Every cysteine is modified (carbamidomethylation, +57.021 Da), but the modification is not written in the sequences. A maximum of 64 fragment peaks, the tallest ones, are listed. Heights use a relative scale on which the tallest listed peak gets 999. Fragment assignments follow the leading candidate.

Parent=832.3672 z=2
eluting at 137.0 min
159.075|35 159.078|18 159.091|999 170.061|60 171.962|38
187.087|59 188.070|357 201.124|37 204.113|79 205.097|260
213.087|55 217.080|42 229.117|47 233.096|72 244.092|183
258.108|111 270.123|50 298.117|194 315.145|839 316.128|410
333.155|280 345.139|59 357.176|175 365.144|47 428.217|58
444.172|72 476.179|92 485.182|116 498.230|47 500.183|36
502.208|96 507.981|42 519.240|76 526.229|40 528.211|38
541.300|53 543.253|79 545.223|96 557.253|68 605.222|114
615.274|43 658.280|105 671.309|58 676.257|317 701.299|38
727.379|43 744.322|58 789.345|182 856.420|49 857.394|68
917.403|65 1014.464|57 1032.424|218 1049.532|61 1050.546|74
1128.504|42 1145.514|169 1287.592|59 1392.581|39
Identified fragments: [(205.097, "y1 +W"), (333.155, "y2 +Q"), (519.240, "y3 +W"), (233.096, "b2 +MT"), (476.179, "b4 +DQ"), (605.222, "b5 +E"), (676.257, "b6 +A"), (789.345, "b7 +I"), (917.403, "b8 +Q"), (1032.424, "b9 +D"), (1145.514, "b10 +L"), (187.087, "y1-H2O"), (315.145, "y2-H2O"), (316.128, "y2-NH3"), (502.208, "y3-NH3"), (857.394, "y6-H2O"), (1128.504, "b10-NH3"), (201.124, "internal-DL-CO"), (217.080, "internal-TD"), (229.117, "internal-DL"), (244.092, "internal-DQ"), (258.108, "internal-QE"), (345.139, "internal-TDQ"), (357.176, "internal-IQD"), (428.217, "internal-AIQD"), (444.172, "internal-DQEA"), (543.253, "internal-QDLW"), (159.091, "W immonium")]
Interpretation: MTDQEAIQDLWQW
P(correct): 99%
Elemental formula: C74H106N18O24S; Monoisotopic mass: 1662.7348 Da; Precursor mass error: -9.0 ppm; Cleavages seen: 10 of 12; Precursor neutral mass: 1662.720 Da; Specificity: one end was not made by the enzyme; Order taken from the database: M1-T2, D3-Q4

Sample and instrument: The biological material was derived from Cricetulus griseus. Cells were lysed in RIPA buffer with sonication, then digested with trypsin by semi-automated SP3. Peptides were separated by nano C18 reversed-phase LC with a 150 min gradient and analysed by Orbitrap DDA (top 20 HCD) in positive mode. Experimental condition: strain: CHO-K1 (monoclonal antibody producing); material: cells; medium: SFM-II; treatment: 37 °C (no shift). Proteolysis: trypsin. Acquisition: HCD on Orbitrap Eclipse.